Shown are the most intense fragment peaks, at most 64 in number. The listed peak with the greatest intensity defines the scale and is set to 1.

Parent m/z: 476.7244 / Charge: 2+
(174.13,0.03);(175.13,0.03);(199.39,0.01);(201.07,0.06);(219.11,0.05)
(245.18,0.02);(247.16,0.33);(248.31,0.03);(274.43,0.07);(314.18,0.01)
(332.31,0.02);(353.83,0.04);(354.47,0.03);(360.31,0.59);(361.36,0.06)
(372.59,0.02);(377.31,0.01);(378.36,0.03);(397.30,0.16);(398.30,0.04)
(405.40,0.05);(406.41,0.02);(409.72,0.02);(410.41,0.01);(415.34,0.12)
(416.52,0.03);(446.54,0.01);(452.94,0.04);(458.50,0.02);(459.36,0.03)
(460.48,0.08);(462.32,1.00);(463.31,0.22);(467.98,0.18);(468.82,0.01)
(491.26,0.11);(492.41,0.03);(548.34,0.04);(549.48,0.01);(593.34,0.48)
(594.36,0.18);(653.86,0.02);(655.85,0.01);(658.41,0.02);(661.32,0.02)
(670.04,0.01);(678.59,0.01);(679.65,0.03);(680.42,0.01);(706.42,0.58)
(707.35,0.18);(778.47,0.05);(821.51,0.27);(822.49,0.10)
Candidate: MDLMGMVR
Conf.: 99%
Mods: none
Elemental formula: C38H69N11O11S3
Calculated monoisotopic mass: 951.4340 Da
Bonds covered: 7 of 7
Stretches of unproven order: none
Explained peaks:
(174.13,0.03) [n/a];(175.13,0.03) [n/a];(199.39,0.01) [n/a];(201.07,0.06) [n/a];(219.11,0.05) [a2]
(245.18,0.02) [n/a];(247.16,0.33) [b2];(248.31,0.03) [n/a];(274.43,0.07) [y2];(314.18,0.01) [n/a]
(332.31,0.02) [n/a];(353.83,0.04) [y6^2+];(354.47,0.03) [n/a];(360.31,0.59) [b3];(361.36,0.06) [b3 M+1]
(372.59,0.02) [n/a];(377.31,0.01) [n/a];(378.36,0.03) [n/a];(397.30,0.16) [n/a];(398.30,0.04) [n/a]
(405.40,0.05) [y3];(406.41,0.02) [y3 M+1];(409.72,0.02) [n/a];(410.41,0.01) [n/a];(415.34,0.12) [n/a]
(416.52,0.03) [n/a];(446.54,0.01) [n/a];(452.94,0.04) [n/a];(458.50,0.02) [n/a];(459.36,0.03) [n/a]
(460.48,0.08) [n/a];(462.32,1.00) [y4];(463.31,0.22) [y4 M+1];(467.98,0.18) [prec-18^2+];(468.82,0.01) [n/a]
(491.26,0.11) [b4];(492.41,0.03) [b4 M+1];(548.34,0.04) [b5];(549.48,0.01) [b5 M+1];(593.34,0.48) [y5]
(594.36,0.18) [y5 M+1];(653.86,0.02) [n/a];(655.85,0.01) [n/a];(658.41,0.02) [n/a];(661.32,0.02) [n/a]
(670.04,0.01) [n/a];(678.59,0.01) [n/a];(679.65,0.03) [n/a];(680.42,0.01) [n/a];(706.42,0.58) [y6]
(707.35,0.18) [y6 M+1];(778.47,0.05) [b7];(821.51,0.27) [y7];(822.49,0.10) [y7 M+1]

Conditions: Species listed for the study: Bathymodiolus thermophilus and Bathymodiolus azoricus. Experimental condition: material: gill tissue. Proteolytic enzyme: trypsin. Low-resolution MS/MS; allow 0.5 m/z on fragment masses.